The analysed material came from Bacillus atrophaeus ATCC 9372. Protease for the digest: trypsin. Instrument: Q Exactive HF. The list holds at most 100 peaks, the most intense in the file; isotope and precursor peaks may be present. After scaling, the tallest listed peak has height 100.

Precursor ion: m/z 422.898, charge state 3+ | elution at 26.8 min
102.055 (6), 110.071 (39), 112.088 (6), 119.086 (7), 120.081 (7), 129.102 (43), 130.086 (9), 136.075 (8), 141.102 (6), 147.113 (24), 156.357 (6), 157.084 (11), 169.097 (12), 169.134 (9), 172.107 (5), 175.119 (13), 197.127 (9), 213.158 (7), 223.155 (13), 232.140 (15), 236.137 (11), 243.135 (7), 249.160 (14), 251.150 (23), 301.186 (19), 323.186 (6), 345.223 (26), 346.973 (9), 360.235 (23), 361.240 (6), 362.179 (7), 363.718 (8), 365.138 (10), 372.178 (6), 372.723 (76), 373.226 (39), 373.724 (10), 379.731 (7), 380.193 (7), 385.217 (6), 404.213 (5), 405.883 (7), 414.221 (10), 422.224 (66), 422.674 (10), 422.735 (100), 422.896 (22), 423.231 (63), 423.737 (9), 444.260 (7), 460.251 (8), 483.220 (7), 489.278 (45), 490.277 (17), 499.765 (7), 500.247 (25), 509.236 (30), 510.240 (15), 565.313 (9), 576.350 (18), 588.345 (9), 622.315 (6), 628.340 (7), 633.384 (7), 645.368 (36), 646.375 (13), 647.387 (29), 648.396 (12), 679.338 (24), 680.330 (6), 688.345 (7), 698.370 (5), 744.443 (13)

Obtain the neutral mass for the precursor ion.
It is 1265.672 Da, since (m/z − 1.00728) × 3 gives that value.

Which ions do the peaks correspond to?
175.12: y1 +R; 232.14: y2 +G; 360.24: y3 +K; 489.28: y4 +E; 588.35: y5 +V; 645.37: y6 +G; 323.19: y6++; 379.73: y7++ +I; 565.31: y10++ +LEE; 251.15: b2 +HL; 380.19: b3 +E; 509.24: b4 +E; 622.32: b5 +I; 679.34: b6 +G; 172.11: y3-NH3++; 236.14: y4-H2O++; 628.34: y6-NH3; 499.77: y9-H2O++; 362.18: b3-H2O; 223.16: a2; 422.90: precursor+++; 243.14: internal LE; 372.18: internal LEE; 102.06: E immonium; 110.07: H immonium; 112.09: R-NH3 immonium; 361.24: y3 M+1; 490.28: y4 M+1; 510.24: b4 M+1; 646.38: y6 M+1

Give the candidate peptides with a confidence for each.
HLEEIGVEKGR
Probability: 0.99
Likely co-fragmented peptide: VPAFKPGK (2+), giving 147.11: y1; 197.13: b2; 301.19: y3; 576.35: y5; 647.39: y6; 744.44: y7